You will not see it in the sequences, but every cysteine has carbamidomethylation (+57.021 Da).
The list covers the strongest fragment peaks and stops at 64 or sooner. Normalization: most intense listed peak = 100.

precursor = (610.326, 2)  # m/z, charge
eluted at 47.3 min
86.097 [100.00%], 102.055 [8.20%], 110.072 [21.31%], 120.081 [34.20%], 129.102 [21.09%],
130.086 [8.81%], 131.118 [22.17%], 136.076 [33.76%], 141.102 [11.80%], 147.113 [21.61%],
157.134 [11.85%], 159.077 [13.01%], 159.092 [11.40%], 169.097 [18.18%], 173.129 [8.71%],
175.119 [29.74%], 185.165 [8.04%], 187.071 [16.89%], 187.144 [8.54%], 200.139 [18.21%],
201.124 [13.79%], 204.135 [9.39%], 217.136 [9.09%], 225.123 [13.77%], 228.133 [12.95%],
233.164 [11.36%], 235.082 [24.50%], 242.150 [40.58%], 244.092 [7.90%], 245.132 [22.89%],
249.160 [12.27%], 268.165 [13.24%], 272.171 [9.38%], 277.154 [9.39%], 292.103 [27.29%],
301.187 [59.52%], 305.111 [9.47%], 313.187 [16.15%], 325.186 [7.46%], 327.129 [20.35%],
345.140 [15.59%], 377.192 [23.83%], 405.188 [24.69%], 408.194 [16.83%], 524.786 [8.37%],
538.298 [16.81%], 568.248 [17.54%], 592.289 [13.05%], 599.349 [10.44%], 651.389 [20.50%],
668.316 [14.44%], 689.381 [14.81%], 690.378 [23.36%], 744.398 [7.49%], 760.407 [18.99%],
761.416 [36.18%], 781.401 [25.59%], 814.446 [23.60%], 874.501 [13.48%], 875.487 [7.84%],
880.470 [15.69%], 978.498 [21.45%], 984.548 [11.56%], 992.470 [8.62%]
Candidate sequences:
* LQAYGWSLPGK 99%
PTMs: none | Calculated mass: 1218.6397 Da | Intensity explained: 32% | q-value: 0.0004 | Protein's organism: Psylliodes chrysocephalus | Stretches of unproven order: L1-Q2, G5-L8
Fragment ions: 86.10 imm(L/I) | 301.19 y_3 | 242.15 b_2 | 136.08 imm(Y) | 147.11 y_1 | 978.50 y_9 | 129.10 y_1-H2O | 313.19 b_3 | 225.12 b_2-NH3 | 268.17 int. LPG | 159.09 imm(W) | 204.14 y_2 | 130.09 y_1-NH3 | 744.40 y_7

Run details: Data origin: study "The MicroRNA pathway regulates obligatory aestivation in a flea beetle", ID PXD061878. Taxonomy: Psylliodes chrysocephalus. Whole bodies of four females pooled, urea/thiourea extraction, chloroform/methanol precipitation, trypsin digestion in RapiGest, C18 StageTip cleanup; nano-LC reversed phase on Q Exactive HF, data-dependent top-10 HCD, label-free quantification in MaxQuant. Sample details: material: whole body, adult females (pool of 4). Digestion of the proteins employed trypsin. The fragments were produced by HCD.